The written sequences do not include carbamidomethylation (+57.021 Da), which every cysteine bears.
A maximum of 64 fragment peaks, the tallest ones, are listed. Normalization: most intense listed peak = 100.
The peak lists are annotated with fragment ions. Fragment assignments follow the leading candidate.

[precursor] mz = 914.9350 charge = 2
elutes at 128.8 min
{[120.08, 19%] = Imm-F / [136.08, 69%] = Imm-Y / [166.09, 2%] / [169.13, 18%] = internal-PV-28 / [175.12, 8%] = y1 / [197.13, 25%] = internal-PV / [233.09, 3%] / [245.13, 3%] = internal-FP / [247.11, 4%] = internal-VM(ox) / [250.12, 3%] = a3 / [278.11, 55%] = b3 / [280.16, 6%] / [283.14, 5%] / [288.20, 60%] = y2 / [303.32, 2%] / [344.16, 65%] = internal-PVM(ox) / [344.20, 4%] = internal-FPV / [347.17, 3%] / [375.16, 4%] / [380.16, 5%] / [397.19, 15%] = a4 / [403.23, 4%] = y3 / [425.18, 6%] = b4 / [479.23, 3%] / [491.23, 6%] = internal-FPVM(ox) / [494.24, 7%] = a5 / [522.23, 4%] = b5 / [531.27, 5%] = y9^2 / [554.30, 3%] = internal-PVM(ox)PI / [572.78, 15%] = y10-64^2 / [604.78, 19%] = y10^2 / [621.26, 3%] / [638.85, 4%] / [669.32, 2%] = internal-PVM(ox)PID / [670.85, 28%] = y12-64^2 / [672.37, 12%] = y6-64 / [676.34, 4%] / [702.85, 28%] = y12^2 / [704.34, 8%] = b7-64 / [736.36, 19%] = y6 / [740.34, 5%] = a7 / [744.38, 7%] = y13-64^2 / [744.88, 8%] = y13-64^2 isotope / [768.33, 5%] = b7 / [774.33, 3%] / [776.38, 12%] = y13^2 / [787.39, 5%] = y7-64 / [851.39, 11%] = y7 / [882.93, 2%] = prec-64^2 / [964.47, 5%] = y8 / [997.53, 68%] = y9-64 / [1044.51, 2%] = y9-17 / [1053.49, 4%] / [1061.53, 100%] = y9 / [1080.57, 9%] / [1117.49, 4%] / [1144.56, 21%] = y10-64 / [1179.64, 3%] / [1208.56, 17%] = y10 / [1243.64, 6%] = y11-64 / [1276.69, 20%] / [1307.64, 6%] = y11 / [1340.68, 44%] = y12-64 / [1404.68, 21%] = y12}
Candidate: GGYFPVM(ox)PIDSM(ox)VDLR
Match confidence: 99%
Mods: oxidation on M7 and oxidation on M12 | Formula: C81H125N19O25S2 | Mass error: +1.0 ppm | Share of listed intensity explained: 91% | Cleavages seen: 11 of 15 | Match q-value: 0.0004 | Observed mass: 1827.855 Da | Order not shown by the fragments: G1-Y3, S11-V13

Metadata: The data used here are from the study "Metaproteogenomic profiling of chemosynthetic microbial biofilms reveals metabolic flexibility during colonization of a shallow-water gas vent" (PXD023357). Recorded for this sample: organism: microbial mat metagenome (Epsilon- and Gammaproteobacteria); material: filamentous microbial biofilm; setting: shallow-water marine gas vent, about 3 m depth; extract: total protein, Laemmli buffer and urea, in-gel trypsin digest; method: label-free nanoLC-MS/MS, C18, Q Exactive HF, data-dependent acquisition. The protease used was trypsin.